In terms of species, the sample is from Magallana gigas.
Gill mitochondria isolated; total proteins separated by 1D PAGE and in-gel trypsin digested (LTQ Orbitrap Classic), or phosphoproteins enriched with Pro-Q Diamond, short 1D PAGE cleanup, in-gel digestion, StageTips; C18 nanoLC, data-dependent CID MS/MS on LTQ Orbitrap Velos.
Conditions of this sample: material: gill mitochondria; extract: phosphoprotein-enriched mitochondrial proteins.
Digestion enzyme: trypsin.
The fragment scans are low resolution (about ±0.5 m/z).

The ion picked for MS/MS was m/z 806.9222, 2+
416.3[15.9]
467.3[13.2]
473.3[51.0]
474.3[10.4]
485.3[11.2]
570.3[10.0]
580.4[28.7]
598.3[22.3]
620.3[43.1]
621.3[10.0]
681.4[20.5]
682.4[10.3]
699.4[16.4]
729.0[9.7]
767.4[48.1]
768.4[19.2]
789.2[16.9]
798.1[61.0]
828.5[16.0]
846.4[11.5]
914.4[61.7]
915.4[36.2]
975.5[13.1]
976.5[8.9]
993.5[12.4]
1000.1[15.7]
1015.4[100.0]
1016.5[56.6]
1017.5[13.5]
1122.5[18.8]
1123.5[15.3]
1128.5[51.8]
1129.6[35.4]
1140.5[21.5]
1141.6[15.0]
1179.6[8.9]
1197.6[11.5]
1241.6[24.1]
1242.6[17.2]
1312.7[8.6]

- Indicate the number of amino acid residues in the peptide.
  Residues: 16.

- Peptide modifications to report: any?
  No, there is none to report.

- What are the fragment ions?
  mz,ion
416.3,y4
473.3,y5
620.3,y6
767.4,y7
914.4,y8
1015.4,y9
1128.5,y10
1241.6,y11
1312.7,y12
729.0,y14^2
485.3,b6
598.3,b7
699.4,b8
846.4,b9
993.5,b10
1140.5,b11
1197.6,b12
467.3,b6-H2O
580.4,b7-H2O
681.4,b8-H2O
828.5,b9-H2O
975.5,b10-H2O
1122.5,b11-H2O
1179.6,b12-H2O
570.3,a7
798.1,precursor-H2O^2
474.3,y5 iso1
621.3,y6 iso1
682.4,b8-H2O iso1
768.4,y7 iso1
915.4,y8 iso1
976.5,b10-H2O iso1
1016.5,y9 iso1
1123.5,b11-H2O iso1
1129.6,y10 iso1
1141.6,b11 iso1
1242.6,y11 iso1

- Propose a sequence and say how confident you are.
  GVGSALLTFFFGPDGK, 99%

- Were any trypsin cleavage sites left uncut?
  No missed sites.